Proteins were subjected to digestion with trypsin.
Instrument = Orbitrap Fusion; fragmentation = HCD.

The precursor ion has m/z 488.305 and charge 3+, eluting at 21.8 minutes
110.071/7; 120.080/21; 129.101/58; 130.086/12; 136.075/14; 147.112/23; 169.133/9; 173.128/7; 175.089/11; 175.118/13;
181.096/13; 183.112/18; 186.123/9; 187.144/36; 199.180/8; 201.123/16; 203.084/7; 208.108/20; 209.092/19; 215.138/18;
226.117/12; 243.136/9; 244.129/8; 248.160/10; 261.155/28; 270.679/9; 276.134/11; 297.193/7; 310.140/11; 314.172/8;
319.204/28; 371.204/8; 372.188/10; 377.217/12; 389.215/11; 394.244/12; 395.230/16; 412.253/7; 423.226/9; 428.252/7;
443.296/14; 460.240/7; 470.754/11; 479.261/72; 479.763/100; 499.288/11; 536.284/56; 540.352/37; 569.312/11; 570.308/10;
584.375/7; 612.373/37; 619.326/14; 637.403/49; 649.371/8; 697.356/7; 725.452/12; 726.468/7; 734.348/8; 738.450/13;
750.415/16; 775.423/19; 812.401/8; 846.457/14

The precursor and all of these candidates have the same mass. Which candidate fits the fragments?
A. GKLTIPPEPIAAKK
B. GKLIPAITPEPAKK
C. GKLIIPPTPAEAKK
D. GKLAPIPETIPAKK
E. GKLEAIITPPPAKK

E: GKLEAIITPPPAKK. Looking at matched b and y ions, we get 2 for A, 3 for B, 2 for C, 3 for D and 12 for E.

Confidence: firm, 99%
Peak assignments: y1-H2O (129.101) | y1-NH3 (130.086) | y1 (147.112) | b2 (186.123) | y5^2 (270.679) | int(PAK) (297.193) | int(LEA) (314.172) | y6^2 (319.204) | int(PPAK) (394.244) | b4 (428.252) | y4 (443.296) | b5 (499.288) | y5 (540.352) | a6 (584.375) | b6 (612.373) | y6 (637.403) | b7 (725.452) | y7 (738.450)